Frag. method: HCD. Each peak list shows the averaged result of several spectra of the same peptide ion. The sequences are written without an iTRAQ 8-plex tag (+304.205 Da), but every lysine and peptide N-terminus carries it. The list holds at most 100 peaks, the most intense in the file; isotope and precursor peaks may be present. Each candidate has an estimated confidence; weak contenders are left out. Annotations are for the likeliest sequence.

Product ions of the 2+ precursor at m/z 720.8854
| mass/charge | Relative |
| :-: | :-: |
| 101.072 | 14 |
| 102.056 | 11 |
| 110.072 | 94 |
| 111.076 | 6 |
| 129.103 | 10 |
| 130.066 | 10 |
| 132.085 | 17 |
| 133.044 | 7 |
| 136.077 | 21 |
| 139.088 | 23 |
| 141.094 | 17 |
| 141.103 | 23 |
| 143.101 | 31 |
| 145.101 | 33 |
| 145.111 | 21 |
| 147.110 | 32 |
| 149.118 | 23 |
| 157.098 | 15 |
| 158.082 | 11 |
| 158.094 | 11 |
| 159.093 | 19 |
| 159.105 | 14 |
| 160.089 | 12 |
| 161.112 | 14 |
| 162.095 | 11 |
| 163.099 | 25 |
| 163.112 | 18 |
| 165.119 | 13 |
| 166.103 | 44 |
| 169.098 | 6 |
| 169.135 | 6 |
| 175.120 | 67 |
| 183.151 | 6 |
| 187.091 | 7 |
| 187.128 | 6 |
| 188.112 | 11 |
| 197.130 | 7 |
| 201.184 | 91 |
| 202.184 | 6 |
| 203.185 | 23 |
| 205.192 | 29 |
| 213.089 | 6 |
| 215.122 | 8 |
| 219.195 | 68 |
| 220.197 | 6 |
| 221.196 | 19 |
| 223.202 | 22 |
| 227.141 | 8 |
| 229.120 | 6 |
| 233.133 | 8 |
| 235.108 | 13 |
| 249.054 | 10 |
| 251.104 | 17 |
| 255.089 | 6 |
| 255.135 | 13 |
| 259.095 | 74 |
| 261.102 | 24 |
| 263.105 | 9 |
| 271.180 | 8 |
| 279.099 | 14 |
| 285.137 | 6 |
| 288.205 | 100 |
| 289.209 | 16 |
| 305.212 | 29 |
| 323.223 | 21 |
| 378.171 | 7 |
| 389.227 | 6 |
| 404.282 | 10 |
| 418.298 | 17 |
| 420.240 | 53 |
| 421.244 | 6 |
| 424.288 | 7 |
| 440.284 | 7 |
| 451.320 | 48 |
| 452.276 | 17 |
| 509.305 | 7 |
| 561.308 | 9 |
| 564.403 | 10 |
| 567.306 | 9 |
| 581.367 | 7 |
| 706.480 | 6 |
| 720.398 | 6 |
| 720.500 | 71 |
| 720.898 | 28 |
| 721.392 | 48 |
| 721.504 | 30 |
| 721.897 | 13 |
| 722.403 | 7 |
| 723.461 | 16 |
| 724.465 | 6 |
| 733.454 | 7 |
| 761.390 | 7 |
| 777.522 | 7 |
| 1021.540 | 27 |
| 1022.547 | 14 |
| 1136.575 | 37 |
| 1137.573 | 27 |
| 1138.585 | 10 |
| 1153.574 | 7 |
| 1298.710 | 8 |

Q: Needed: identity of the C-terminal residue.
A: The residue is arginine (R).

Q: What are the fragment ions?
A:
175.12	y(1) +R
288.21	y(2) +I
561.31	y(5) +TGD
761.39	y(7) +AE
1021.54	y(9) +FL
420.24	b(1) +N(+0.98)
567.31	b(2) +F
1153.57	b(8)
158.09	y(1)-NH3
271.18	y(2)-NH3
1136.58	b(8)-NH3
720.90	precursor^2
102.06	Imm-E
305.21	whole tag
289.21	y(2) iso1
421.24	b(1) iso1
721.39	precursor^2 iso1
721.90	precursor^2 iso2
722.40	precursor^2 iso3
1022.55	y(9) iso1
1137.57	b(8)-NH3 iso1
1138.59	b(8)-NH3 iso2

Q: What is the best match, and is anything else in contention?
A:
1. N(+0.98)FLAETGDIR, probability 0.99

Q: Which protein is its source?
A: 3-methyl-2-oxobutanoate hydroxymethyltransferase (panB, P31057), residues 232 to 241.

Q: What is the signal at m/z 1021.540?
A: m/z: 1021.540 | Ion: y(9) | Description: the last 9 residues (FLAETGDIR), charge 1+

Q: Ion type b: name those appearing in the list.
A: b1, b2 and b8.

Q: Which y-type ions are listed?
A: y1, y2, y5, y7 and y9.